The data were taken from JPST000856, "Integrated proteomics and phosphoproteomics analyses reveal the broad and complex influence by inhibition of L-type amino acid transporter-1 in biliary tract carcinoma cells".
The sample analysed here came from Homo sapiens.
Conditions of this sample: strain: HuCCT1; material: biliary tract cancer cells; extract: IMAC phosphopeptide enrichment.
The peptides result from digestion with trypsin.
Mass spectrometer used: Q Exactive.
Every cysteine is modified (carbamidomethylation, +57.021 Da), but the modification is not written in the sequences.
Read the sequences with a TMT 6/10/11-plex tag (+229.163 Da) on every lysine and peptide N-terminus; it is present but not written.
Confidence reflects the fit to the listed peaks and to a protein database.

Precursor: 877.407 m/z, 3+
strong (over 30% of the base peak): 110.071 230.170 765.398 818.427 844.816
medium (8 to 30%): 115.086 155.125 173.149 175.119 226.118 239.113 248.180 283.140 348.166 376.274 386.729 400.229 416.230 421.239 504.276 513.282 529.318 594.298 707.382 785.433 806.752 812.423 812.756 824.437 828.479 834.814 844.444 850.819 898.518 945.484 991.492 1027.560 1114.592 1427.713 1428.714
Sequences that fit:
1) GELSRS[Phospho]PS[Phospho]PFTHTHLAQGYR (80%)
2) GELSRS[Phospho]PSPFT[Phospho]HTHLAQGYR (10%)
The fragments leave the site open.
Protein: Breast cancer type 1 susceptibility protein (BRCA1, P38398)
Protein's organism: Homo sapiens
Measured neutral mass: 2629.199 Da
Marked peaks (top candidate): 230.170 (whole tag); 110.071 (imm. H); 175.119 (y1); 421.239 (b6-H3PO4(2+)); 945.484 (y8); 416.230 (b2); 594.298 (y5); 844.444 (y7); 386.729 (b5(2+)); 707.382 (y6); 1428.714 (y12+i); 1427.713 (y12); 529.318 (b3)